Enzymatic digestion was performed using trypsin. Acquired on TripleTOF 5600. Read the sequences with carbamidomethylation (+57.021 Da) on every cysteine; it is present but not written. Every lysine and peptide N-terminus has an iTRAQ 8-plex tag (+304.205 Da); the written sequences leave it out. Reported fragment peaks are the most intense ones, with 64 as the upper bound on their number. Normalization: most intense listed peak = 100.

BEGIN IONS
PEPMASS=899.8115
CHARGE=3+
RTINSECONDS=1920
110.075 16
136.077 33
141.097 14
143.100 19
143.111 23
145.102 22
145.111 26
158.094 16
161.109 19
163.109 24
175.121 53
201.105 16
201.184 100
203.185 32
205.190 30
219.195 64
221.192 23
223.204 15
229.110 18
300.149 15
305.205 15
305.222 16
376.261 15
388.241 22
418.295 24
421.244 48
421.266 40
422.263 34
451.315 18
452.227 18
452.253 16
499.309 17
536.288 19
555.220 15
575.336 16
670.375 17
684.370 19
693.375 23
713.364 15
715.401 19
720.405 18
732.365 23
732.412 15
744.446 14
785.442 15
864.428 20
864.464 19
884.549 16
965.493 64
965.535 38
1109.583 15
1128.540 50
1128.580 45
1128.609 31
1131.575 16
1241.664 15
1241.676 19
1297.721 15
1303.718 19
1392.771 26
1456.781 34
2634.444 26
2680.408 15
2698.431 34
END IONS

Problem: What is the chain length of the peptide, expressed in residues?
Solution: Residue count: 19.

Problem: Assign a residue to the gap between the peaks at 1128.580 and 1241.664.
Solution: gap=113.084; residue=leucine or isoleucine (L/I); residue mass=113.084

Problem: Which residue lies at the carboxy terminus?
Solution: It is arginine (R).

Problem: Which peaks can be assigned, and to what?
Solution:
175.121 → y1 +R
421.266 → y3 +FV
536.288 → y4 +D
720.405 → y6 +AL
864.464 → y8 +GS
1128.580 → y10 +YT
1241.664 → y11 +L
452.253 → b1 +M[+15.9949]
884.549 → b2 +K
1241.676 → b5 +PME
693.375 → b7^2+ +GS
1456.781 → b8 +A
785.442 → b9^2+ +L
158.094 → y1-17
684.370 → b7-18^2+
136.077 → Imm-Y

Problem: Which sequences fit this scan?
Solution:
1. M[+15.9949]KPMEGSALYTGSALDFVR - 98%